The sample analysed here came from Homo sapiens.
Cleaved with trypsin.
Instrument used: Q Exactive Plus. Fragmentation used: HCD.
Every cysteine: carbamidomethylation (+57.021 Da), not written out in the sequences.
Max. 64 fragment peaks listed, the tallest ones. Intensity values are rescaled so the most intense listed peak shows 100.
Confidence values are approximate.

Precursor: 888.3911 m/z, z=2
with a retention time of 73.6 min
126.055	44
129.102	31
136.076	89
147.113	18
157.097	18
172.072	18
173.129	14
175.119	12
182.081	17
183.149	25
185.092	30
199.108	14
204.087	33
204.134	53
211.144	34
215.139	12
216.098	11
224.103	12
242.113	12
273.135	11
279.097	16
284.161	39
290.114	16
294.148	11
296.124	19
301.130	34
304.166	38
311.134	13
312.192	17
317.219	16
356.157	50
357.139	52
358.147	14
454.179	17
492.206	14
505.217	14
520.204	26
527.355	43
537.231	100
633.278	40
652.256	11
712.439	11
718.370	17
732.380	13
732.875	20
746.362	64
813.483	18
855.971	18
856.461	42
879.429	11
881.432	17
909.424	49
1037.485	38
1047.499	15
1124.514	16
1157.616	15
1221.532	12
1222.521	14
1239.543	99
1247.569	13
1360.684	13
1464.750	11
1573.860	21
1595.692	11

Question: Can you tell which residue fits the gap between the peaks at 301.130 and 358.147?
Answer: With a residue mass of 57.021, glycine (G) matches the gap of 57.017.

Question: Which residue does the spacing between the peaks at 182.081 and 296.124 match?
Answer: With a residue mass of 114.043, asparagine (N) matches the gap of 114.043.

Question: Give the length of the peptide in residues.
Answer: A total of 15 residues.

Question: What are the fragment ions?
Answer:
| m/z | ion |
|---|---|
| 136.076 | imm. Y |
| 157.097 | int(PS-CO) |
| 172.072 | int(GN) |
| 182.081 | y(1) |
| 185.092 | int(PS) |
| 216.098 | int(QS) |
| 224.103 | int(PSG-H2O) |
| 242.113 | int(PSG) |
| 273.135 | a(2) |
| 279.097 | y(2)-NH3 |
| 296.124 | y(2) |
| 301.130 | b(2) |
| 356.157 | int(PSGN) |
| 357.139 | int(DPSG) |
| 358.147 | b(3) |
| 505.217 | b(4) |
| 520.204 | y(5)-NH3 |
| 537.231 | y(5) |
| 633.278 | b(5) |
| 652.256 | y(6) |
| 718.370 | a(6) |
| 746.362 | b(6) |
| 881.432 | a(7) |
| 909.424 | b(7) |
| 1037.485 | b(8) |
| 1124.514 | b(9) |
| 1221.532 | b(10)-H2O |
| 1222.521 | b(10)-NH3 |
| 1239.543 | b(10) |

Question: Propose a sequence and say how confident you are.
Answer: HYGFQLYQSDPSGNY (near certain)

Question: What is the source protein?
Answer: Proteasome subunit alpha type-4 (PSMA4, P25789), residues 142 to 156.